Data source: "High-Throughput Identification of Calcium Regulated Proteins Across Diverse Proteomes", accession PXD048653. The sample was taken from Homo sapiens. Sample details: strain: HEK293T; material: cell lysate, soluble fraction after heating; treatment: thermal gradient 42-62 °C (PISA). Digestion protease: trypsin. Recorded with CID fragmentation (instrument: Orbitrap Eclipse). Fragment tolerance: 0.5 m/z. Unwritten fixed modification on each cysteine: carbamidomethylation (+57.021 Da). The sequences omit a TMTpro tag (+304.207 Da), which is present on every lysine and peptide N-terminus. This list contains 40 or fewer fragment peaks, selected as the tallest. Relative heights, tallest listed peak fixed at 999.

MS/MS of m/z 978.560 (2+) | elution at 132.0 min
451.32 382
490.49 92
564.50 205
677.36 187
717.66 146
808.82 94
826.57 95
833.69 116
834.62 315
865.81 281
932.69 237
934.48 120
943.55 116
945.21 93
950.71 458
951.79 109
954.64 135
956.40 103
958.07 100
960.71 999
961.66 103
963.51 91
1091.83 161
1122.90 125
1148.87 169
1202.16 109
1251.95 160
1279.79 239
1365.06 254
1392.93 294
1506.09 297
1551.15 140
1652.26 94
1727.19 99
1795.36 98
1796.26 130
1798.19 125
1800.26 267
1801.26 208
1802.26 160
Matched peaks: {"451.32": "y1", "808.82": "y4", "865.81": "y5", "1122.90": "y7", "1251.95": "y8", "1365.06": "y9", "1551.15": "y10", "834.62": "b4", "1091.83": "b6", "1148.87": "b7", "1279.79": "b8", "1392.93": "b9", "1506.09": "b10", "564.50": "a2 or y2"}
Top hit: TWLEEQGMILK
Confidence: 99%
PTMs: only the fixed ones
Formula: C77[13C]14H148N16[15N]4O24S
Residues the ladder does not order: E5-Q6